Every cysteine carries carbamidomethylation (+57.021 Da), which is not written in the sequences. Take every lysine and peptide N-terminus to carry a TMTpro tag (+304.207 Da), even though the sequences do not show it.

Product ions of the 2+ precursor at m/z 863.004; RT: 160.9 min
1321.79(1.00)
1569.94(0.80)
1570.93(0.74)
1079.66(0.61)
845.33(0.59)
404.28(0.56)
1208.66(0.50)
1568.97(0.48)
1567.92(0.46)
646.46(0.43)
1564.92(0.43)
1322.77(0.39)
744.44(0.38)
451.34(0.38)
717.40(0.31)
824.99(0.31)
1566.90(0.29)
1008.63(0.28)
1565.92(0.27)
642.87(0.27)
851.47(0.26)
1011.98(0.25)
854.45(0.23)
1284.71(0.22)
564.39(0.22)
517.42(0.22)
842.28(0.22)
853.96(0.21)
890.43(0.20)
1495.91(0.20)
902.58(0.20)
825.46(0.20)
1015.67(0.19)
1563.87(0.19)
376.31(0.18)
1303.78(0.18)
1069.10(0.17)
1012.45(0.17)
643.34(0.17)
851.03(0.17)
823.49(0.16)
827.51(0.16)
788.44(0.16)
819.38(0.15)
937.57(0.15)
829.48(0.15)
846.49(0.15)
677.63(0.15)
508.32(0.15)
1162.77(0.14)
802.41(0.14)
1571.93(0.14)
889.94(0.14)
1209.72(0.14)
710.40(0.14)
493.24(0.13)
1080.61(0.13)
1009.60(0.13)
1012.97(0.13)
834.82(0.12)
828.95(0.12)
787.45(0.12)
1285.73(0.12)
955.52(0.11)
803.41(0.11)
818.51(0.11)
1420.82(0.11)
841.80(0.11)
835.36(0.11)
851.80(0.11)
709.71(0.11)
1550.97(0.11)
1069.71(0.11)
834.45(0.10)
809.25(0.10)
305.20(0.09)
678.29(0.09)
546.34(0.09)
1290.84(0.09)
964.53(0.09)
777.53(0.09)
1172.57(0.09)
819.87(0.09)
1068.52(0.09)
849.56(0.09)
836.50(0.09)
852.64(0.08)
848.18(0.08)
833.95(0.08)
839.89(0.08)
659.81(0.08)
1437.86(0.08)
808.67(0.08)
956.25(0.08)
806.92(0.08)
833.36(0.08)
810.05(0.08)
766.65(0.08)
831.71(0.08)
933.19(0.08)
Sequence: VLEAANLFQFLR - 0.99
Formula: C75[13C]7H130N18[15N]2O20; Calculated mass: 1723.9946 Da; Bonds covered: 11 of 11; Source protein: Kelch-like protein 6 (KLHL6, Q8WZ60); Residues: 145-156; Observed mass: 1723.993 Da
Explained peaks: 376.31: a1, 404.28: b1, 517.42: b2, 546.34: y4-17, 646.46: b3, 710.40: y5, 717.40: b4, 788.44: b5, 823.49: y6, 853.96: prec-18^2, 902.58: b6, 937.57: y7, 1008.63: y8, 1009.60: y8 13C, 1015.67: b7, 1079.66: y9, 1080.61: y9 13C, 1162.77: b8, 1208.66: y10, 1209.72: y10 13C, 1290.84: b9, 1303.78: y11-18, 1321.79: y11, 1322.77: y11 13C, 1420.82: b10-17, 1437.86: b10, 1550.97: b11

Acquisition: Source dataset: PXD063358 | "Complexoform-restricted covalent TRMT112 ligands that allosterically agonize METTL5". The sample derives from Homo sapiens. Ramos cells treated with competitors (50 µM, 3 h) then alkyne probes (10 µM, 1 h); lysate click-conjugated to biotin-azide, streptavidin-enriched, on-bead trypsin digest, TMT labelled, fractionated; C18 nanoLC, Orbitrap MS3-based TMT quantification. Sample conditions: strain: Ramos; material: cells; extract: streptavidin enrichment of probe-labelled proteins (protein-directed ABPP); method: TMT multiplex, MS3, Orbitrap; multiplexed conditions: DMSO or competitors FWG-1A, FWG-1B, FWG-2A, FWG-2B (50 µM, 3 h) followed by alkyne probes FWG-3A, FWG-3B, FWG-4A, FWG-4B (10 µM, 1 h); fraction: 01. The enzyme used for digestion was trypsin. Spectra were acquired by CID fragmentation. Fragment masses are of low resolution, good to about 0.5 m/z.